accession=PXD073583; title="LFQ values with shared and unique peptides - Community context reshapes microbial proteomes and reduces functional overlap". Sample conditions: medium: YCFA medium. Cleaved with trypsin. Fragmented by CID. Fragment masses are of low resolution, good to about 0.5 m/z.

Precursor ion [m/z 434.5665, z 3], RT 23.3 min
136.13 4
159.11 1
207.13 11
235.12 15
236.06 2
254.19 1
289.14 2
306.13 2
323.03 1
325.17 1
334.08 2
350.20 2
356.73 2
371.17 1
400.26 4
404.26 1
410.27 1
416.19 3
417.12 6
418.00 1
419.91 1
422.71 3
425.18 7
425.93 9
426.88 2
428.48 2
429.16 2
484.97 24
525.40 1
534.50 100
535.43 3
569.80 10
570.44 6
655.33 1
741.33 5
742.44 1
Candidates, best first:
- YAVVKPEDQPR [0.99]
Chemical formula: C58H92N16O18 | Theoretical neutral mass: 1300.6776 Da | Matched intensity: 72% | Bond coverage: 5 of 10 | Protein match: Dipeptidase (SAMN02745229_02002, A0A1M5Z768) | Species: Butyrivibrio fibrisolvens | Neutral mass: 1300.678 Da | Order not fixed by the main ion series: V4-K5, P6-D8, Q9-R11
Explained peaks:
136.13 4 ?
159.11 1 ?
207.13 11 a2
235.12 15 b2
236.06 2 ?
254.19 1 ?
289.14 2 ?
306.13 2 a3
323.03 1 ?
325.17 1 ?
334.08 2 ?
350.20 2 ?
356.73 2 y9+++
371.17 1 ?
400.26 4 y3
404.26 1 ?
410.27 1 ?
416.19 3 ?
417.12 6 ?
418.00 1 ?
419.91 1 ?
422.71 3 ?
425.18 7 ?
425.93 9 ?
426.88 2 ?
428.48 2 ?
429.16 2 ?
484.97 24 y8++
525.40 1 ?
534.50 100 y9++
535.43 3 ?
569.80 10 y10++
570.44 6 ?
655.33 1 ?
741.33 5 y6
742.44 1 y6 isotope